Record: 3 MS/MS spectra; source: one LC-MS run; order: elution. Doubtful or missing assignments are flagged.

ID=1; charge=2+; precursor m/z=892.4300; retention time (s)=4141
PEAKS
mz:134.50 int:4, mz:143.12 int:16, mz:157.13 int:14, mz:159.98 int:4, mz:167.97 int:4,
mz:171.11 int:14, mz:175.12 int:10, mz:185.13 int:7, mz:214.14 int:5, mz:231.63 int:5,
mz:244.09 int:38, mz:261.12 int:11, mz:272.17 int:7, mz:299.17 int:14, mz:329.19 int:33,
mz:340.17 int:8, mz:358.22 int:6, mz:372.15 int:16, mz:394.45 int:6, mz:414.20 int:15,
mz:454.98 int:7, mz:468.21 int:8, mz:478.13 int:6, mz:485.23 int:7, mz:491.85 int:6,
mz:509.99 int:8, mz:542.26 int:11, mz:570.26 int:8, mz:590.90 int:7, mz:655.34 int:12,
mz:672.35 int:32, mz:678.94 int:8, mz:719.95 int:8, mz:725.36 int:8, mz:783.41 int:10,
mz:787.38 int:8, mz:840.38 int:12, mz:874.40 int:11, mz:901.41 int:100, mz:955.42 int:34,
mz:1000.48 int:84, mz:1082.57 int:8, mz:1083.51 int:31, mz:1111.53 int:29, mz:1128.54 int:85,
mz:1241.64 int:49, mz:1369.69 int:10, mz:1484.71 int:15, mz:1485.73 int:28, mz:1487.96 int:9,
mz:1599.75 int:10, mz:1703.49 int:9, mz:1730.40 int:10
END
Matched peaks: {"175.12": "y1 +R", "272.17": "y2 +P", "329.19": "y3 +G", "672.35": "y6 +NTQ", "787.38": "y7 +D", "901.41": "y8 +N", "1000.48": "y9 +V", "1128.54": "y10 +Q", "1241.64": "y11 +L", "1369.69": "y12 +Q", "1484.71": "y13 +D", "171.11": "b2 +AV", "299.17": "b3 +Q", "414.20": "b4 +D", "542.26": "b5 +Q", "655.34": "b6 +L", "783.41": "b7 +Q", "1111.53": "b10 +VND", "143.12": "a2", "244.09": "internal QD", "372.15": "internal QDQ", "485.23": "internal QDQL", "1485.73": "y13+i"}
Proposed peptide: AVQDQLQVNDNTQGPR picked at isotope +1
Confidence in the match: 0.90
Protein: Nesprin-3 (SYNE3, Q6ZMZ3)
Protein's organism: Homo sapiens

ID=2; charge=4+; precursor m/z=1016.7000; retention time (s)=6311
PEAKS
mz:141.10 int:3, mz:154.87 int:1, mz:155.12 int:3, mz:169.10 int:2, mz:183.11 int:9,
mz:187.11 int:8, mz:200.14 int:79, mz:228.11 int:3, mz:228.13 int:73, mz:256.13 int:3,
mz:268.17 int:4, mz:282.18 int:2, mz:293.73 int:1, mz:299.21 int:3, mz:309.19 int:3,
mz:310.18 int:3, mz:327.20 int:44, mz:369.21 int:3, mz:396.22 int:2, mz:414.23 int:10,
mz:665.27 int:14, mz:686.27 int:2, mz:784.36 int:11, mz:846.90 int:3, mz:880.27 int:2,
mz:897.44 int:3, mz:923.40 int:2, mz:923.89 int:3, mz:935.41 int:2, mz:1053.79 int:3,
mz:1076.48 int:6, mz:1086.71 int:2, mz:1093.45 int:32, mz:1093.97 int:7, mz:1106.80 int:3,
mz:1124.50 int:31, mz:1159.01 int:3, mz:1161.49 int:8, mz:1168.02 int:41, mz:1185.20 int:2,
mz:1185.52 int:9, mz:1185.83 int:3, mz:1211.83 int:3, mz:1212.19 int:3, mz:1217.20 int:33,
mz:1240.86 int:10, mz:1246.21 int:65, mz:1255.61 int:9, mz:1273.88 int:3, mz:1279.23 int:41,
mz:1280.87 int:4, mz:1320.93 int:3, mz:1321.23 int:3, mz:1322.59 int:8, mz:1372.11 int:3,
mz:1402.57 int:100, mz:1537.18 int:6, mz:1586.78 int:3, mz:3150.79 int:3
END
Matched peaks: {"665.27": "y5", "1093.45": "y9", "1402.57": "y12 +PPD", "923.40": "y16^2", "1106.80": "y29^3", "1217.20": "y32^3 +PAY", "1246.21": "y33^3 +S", "1279.23": "y34^3 +V", "228.13": "b2 +NL", "327.20": "b3 +V", "414.23": "b4 +S", "309.19": "b3-18", "310.18": "b3-17", "396.22": "b4-18", "1322.59": "b24-17^2", "200.14": "a2", "299.21": "a3", "141.10": "internal PA-28", "169.10": "internal PA", "187.11": "internal VS", "256.13": "internal SPA", "268.17": "internal IPG"}
Proposed peptide: NLVSPAYC(+57.02)TQESREEIPGGEARTDPPDGQQDSEC(+57.02)NR picked at isotope +1
Confidence in the match: 0.35
Runners-up: NLVSPAYC(+57.02)TQ(+0.98)ESREEIPGGEARTDPPDGQQDSEC(+57.02)NR 0.20

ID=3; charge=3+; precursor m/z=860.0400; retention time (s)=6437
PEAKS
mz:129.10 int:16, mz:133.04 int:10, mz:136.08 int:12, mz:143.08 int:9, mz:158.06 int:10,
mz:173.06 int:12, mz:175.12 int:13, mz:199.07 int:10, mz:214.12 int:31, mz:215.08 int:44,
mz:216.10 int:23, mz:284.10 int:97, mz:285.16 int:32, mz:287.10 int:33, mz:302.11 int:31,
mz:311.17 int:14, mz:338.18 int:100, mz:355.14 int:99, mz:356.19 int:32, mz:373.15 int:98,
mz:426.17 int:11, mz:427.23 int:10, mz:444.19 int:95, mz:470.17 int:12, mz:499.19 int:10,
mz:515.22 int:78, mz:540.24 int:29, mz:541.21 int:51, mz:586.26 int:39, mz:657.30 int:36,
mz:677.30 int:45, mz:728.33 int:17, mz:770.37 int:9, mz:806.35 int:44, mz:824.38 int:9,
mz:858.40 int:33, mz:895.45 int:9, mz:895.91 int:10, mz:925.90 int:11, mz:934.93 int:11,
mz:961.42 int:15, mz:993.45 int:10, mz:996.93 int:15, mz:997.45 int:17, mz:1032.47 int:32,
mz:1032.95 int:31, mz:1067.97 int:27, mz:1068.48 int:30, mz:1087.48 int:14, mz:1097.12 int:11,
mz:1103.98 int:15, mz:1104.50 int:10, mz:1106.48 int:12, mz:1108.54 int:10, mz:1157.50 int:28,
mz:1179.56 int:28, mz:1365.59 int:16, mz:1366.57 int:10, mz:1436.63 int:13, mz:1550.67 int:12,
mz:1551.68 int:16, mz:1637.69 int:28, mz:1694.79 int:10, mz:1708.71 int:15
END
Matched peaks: {"175.12": "y1 +R", "338.18": "y2 +Y", "540.24": "y4 +SD", "677.30": "y5 +H", "806.35": "y6 +E", "1106.48": "y9 +NSV", "1365.59": "y12 +GSD", "1436.63": "y13 +A", "1550.67": "y15 +GG", "1637.69": "y16 +S", "1708.71": "y17 +A", "925.90": "y19^2 +AA", "961.42": "y20^2 +A", "996.93": "y21^2 +A", "1032.47": "y22^2 +A", "1067.97": "y23^2 +A", "158.06": "b2 +(+43.01)-GG", "215.08": "b3 +G", "302.11": "b4 +S", "373.15": "b5 +A", "444.19": "b6 +A", "515.22": "b7 +A", "586.26": "b8 +A", "657.30": "b9 +A", "728.33": "b10 +A", "284.10": "b4-18", "355.14": "b5-18", "426.17": "b6-18", "143.08": "internal AA", "214.12": "internal AAA", "216.10": "internal GSA", "285.16": "internal AAAA", "136.08": "imm Y", "1551.68": "y15+i"}
Proposed peptide: (+43.01)-GGGSAAAAAAAAASGGAGSDNSVEHSDYR
Confidence in the match: 0.90
Protein: Pre-B-cell leukemia transcription factor 1 (PBX1, P40424)
Protein's organism: Homo sapiens

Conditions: Organism(s): Homo sapiens. Recorded for this sample: strain: HEK293T; material: cells; method: Q Exactive, data-dependent MS/MS. Proteolysis: trypsin. Fragmentation used: HCD.